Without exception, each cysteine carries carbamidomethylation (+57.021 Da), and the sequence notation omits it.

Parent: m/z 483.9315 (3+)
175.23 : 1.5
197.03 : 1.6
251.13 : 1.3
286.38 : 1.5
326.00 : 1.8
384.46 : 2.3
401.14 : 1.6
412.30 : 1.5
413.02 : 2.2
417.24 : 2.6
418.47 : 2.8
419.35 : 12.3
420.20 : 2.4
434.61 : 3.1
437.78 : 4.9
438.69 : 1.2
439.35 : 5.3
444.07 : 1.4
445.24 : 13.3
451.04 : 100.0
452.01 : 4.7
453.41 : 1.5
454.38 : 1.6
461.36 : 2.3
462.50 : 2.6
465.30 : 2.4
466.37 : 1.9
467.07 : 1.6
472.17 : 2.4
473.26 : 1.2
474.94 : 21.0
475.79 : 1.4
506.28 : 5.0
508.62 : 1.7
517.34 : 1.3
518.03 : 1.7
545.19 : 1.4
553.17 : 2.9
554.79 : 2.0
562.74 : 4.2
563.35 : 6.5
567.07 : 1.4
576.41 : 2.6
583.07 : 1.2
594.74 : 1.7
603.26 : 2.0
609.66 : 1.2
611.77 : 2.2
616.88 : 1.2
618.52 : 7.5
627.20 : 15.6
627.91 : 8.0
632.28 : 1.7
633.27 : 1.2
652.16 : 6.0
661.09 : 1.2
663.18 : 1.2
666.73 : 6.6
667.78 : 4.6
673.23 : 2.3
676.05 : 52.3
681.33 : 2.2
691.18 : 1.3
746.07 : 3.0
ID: VPELHKNNTGAAAK (prob. 99%)
Elemental formula: C62H104N20O20
Calculated monoisotopic mass: 1448.7736 Da
Bond coverage: 5 of 13
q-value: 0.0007
From protein: Glycine zipper family protein (C8U37_10576, A0A2T5IMX6)
Location: 19-32
Taxon: Trichococcus patagoniensis
Observed mass: 1448.773 Da
Peaks accounted for: 417.24 y5, 437.78 y9++, 439.35 b4, 445.24 y13-H2O+++, 451.04 y13+++, 506.28 y10++, 576.41 b5, 627.20 y12++, 676.05 y13++

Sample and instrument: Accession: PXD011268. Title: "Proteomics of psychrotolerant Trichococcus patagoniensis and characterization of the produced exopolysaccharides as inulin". In terms of species, the sample is from Trichococcus patagoniensis. Sample details: strain: DSM 18806T; material: cells; treatment: growth at 30 °C; extract: French press lysate, in-gel tryptic digest; fraction: gel slice d. The protease here was trypsin. Acquisition details: instrument LTQ Orbitrap, fragmentation CID. The fragment scans are low resolution (about ±0.5 m/z).